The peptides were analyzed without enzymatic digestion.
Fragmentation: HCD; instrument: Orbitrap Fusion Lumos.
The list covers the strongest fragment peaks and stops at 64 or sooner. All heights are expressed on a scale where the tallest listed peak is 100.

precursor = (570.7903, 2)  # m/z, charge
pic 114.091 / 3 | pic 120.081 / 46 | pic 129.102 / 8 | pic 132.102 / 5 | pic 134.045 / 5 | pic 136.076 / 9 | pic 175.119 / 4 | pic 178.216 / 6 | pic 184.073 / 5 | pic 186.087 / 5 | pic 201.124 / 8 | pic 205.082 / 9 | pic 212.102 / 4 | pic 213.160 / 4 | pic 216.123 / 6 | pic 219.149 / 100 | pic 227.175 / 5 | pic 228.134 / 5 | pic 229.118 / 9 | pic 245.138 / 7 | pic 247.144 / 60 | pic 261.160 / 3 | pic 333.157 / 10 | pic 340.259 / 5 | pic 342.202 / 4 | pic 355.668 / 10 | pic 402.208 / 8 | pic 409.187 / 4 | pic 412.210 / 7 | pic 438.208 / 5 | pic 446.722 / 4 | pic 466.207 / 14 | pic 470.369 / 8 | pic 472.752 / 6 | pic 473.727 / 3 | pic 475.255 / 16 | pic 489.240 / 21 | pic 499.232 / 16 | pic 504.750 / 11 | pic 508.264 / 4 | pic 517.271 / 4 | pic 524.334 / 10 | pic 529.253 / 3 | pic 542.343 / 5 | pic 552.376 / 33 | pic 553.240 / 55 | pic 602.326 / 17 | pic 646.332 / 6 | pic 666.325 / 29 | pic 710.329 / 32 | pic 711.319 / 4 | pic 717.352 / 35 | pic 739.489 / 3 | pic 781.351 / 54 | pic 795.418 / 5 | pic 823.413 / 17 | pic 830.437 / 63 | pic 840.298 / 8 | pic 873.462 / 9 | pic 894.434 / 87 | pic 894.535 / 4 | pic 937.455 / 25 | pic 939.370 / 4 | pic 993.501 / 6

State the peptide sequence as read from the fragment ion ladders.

Converting the precursor at m/z 570.7903 (2+) to neutral mass gives 1139.566 Da.

Series: y; read from: C-terminus; start: water plus a proton (19.018):
y1 175.119: +156.101 = R
y3 409.187: +234.068 = perhaps C + M, or M(+15.99) + S (order unknown)
y4 466.207: +57.020 = G
y5 553.240: +87.033 = S
y6 666.325: +113.085 = L/I
y7 781.351: +115.026 = D
y8 894.434: +113.083 = L/I
y9 993.501: +99.067 = V
MH+ exceeds the last y ion by 147.07, corresponding to F

b series, read from the N-terminus, starting from a proton (1.007):
b2 247.144: +246.137 = perhaps F + V (order unknown)
b4 475.255: +228.111 = perhaps D + L/I, or E + V, or M + P (order unknown)

Result: FVLDLSG<234.068>R, incomplete where a mass is shown. Read L as L or I.

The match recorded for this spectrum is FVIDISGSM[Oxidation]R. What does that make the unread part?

The gap of 234.068 is SM[Oxidation], calculated 234.067.
Its calculated mass is 1139.564 Da, and the precursor gives 1139.566.

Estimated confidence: confident, 99%
Peak labels:
120.081 → immonium F
175.119 → y1+
201.124 → internal IS
213.160 → internal VI
219.149 → a2+
229.118 → internal ID
247.144 → b2+
342.202 → internal IDI
402.208 → y4-CH4SO+
409.187 → y3+
466.207 → y4+
475.255 → b4+
489.240 → y5-CH4SO+
553.240 → y5+
602.326 → y6-CH4SO+
666.325 → y6+
717.352 → y7-CH4SO+
781.351 → y7+
830.437 → y8-CH4SO+
894.434 → y8+
993.501 → y9+